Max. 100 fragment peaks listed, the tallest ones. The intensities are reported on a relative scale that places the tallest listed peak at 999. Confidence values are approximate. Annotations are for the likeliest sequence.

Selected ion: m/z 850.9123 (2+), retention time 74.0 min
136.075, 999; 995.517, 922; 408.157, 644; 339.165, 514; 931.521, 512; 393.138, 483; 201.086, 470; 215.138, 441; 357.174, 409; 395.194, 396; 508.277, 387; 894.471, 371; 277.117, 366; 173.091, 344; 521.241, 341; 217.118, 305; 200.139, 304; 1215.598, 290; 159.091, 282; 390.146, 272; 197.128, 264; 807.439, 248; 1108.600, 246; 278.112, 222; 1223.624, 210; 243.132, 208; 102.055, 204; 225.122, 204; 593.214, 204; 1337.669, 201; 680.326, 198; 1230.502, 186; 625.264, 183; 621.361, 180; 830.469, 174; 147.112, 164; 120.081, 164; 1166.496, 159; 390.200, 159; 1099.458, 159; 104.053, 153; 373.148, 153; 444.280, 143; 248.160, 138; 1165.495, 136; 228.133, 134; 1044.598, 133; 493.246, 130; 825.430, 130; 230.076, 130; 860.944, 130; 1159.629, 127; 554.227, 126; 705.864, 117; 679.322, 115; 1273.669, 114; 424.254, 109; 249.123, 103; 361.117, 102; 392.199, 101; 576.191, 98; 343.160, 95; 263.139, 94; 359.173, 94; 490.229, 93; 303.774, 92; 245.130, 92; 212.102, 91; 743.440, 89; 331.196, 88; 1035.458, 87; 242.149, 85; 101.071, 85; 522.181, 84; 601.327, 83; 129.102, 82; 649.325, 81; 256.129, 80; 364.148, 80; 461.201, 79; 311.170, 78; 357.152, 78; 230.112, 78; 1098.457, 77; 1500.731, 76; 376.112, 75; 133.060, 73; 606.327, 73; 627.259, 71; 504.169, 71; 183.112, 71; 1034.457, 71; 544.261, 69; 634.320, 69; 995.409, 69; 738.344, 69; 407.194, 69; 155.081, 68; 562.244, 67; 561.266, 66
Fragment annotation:
m/z 147.112: y1
m/z 248.160: y2
m/z 395.194: y3
m/z 508.277: y4
m/z 621.361: y5
m/z 807.439: y6
m/z 894.471: y7
m/z 995.517: y8
m/z 1108.600: y9
m/z 1223.624: y10
m/z 1337.669: y11
m/z 1500.731: y12
m/z 201.086: b2
m/z 364.148: b3
m/z 593.214: b5
m/z 129.102: y1-H2O
m/z 331.196: y3-CH4SO
m/z 444.280: y4-CH4SO
m/z 743.440: y6-CH4SO
m/z 830.469: y7-CH4SO
m/z 931.521: y8-CH4SO
m/z 1044.598: y9-CH4SO
m/z 1159.629: y10-CH4SO
m/z 1273.669: y11-CH4SO
m/z 576.191: b5-NH3
m/z 173.091: a2
m/z 343.160: internal NDI
m/z 393.138: internal YND
m/z 522.181: internal EYND
m/z 102.055: immonium E
m/z 104.053: immonium M
m/z 136.075: immonium Y
m/z 159.091: immonium W
Potential peptides:
- AEYNDITSWLLM(+15.99)TK, probability 99%
Mods: oxidation on M12; Molecular formula: C76H117N17O25S; Monoisotopic mass: 1699.8127 Da; Backbone bonds with an ion: 12 of 13; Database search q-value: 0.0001; Order not shown by the fragments: A1-E2

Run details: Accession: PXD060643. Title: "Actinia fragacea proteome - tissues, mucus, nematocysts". Taxonomy: Actinia fragacea. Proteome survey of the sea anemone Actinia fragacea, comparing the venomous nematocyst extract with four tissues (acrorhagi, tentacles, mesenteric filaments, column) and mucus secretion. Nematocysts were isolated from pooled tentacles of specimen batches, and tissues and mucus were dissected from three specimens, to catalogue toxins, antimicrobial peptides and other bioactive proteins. Sample conditions: extract: SDT buffer protein extract, trypsin digest. The digest was prepared with trypsin. Spectra were recorded on Q Exactive HF using HCD fragmentation.